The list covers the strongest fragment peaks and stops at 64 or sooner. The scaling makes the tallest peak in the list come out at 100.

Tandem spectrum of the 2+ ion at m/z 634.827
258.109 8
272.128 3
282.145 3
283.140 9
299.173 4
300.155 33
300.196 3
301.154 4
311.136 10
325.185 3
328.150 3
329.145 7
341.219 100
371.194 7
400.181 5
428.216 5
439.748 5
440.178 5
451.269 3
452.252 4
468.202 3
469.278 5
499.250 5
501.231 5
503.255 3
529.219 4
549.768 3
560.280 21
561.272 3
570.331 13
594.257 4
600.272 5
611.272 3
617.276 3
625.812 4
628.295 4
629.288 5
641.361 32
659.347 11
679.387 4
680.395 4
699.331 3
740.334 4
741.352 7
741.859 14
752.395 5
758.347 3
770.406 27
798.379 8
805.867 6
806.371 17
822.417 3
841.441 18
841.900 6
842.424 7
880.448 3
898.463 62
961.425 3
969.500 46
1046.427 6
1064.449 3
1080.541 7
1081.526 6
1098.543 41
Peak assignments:
258.109 EAG internal
282.145 b3-H2O
300.155 b3
329.145 EAGA internal
341.219 y3
371.194 b4
428.216 b5
451.269 y4-H2O
452.252 y4-NH3
469.278 y4
499.250 b6
628.295 b7
641.361 y6
699.331 b8
752.395 y7-H2O
770.406 y7
841.441 y8
880.448 y9-H2O
898.463 y9
969.500 y10
1080.541 y11-H2O
1081.526 y11-NH3
1098.543 y11
Interpretation: AVEAGAEATQPPK 99%
Calculated mass: 1267.6408 Da
Intensity explained: 64%
Cleavages seen: 9 of 12
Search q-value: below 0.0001
Neutral mass: 1267.639 Da
Stretches of unproven order: A1-V2, P11-K13

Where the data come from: This one is from Myxococcus xanthus. Conditions of this sample: material: cells; treatment: biotin 100 µM and cephalexin 35 µg/ml; time: 4 h; medium: 1% CTT liquid medium; extract: streptavidin enrichment of biotinylated proteins, on-bead tryptic digest. The digestion used trypsin. Spectra were recorded on Orbitrap Exploris 480 using HCD fragmentation.